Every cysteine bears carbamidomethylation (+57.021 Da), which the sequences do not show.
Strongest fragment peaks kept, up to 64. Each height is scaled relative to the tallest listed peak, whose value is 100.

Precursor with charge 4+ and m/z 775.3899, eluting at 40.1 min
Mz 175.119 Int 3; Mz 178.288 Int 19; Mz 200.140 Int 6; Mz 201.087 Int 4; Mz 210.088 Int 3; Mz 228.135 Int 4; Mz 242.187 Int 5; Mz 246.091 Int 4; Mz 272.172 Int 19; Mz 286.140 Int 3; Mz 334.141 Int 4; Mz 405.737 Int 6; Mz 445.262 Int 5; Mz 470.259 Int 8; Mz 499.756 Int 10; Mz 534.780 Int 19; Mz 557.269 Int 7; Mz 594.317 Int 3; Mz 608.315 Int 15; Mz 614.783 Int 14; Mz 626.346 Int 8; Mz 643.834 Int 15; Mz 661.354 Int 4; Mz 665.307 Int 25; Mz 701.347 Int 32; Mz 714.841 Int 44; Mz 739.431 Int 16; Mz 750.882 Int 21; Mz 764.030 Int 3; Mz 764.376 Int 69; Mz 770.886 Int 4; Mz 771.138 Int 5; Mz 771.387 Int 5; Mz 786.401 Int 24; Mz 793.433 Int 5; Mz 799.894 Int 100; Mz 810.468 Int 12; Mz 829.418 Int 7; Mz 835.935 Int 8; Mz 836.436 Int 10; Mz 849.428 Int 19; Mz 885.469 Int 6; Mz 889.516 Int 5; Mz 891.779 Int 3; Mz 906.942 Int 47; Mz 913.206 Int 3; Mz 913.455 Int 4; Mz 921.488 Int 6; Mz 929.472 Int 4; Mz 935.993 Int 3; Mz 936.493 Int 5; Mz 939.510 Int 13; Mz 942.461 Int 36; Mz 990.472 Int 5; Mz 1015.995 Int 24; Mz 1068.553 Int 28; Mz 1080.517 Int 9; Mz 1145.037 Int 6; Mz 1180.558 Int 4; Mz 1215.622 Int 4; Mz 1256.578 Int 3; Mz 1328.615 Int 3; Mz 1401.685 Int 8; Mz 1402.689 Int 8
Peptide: RPLMGAIAEEFADVAVVTDDNPRTEEPR - 90% / PRLMGAIAEEFADVAVVTDDNPRTEEPR - 5%
Two adjacent residues could be the other way round.
Chemical formula: C132H212N38O46S
Calculated monoisotopic mass: 3097.5139 Da
Precursor mass error: +5.4 ppm
Intensity explained: 88%
Backbone bonds with an ion: 17 of 27
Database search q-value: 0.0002
Protein's organism: Escherichia coli
Precursor neutral mass: 3097.530 Da
Residues the ladder does not order: R1-A6, N21-E26
Identified fragments (first sequence):
y1	175.119
y2	272.172
y8^2+	499.756
y9^2+	557.269
y10^2+	614.783
y11^2+	665.307
y12^2+	714.841
y13^2+	764.376
y14^2+	799.894
y15^2+	849.428
y16^2+	906.942
y17^2+	942.461
y18^2+	1015.995
y19^2+	1080.517
y20^2+	1145.037
y21^2+	1180.558
b6	626.346
b7	739.431
b8	810.468
b8^2+	405.737
b9	939.510
b9^2+	470.259
b10	1068.553
b10^2+	534.780
b11	1215.622
b11^2+	608.315
b12^2+	643.834
b13	1401.685
b13^2+	701.347
b14^2+	750.882
b15^2+	786.401
b16^2+	835.935
b17^2+	885.469
b18^2+	935.993
parent-18^4+	770.886
parent-17^4+	771.138
int(AE)	201.087
int(ADV)	286.140
int(FAD)	334.141
parent-17^4+ 13C	771.387
b16^2+ 13C	836.436
b18^2+ 13C	936.493
b13 13C	1402.689

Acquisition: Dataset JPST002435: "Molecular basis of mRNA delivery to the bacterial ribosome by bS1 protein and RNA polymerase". The sample originates from Escherichia coli. Recorded for this sample: fraction: peptide SEC fraction 6. The digesting enzyme was trypsin. The instrument in this experiment was Orbitrap Fusion Lumos; ions were fragmented by HCD.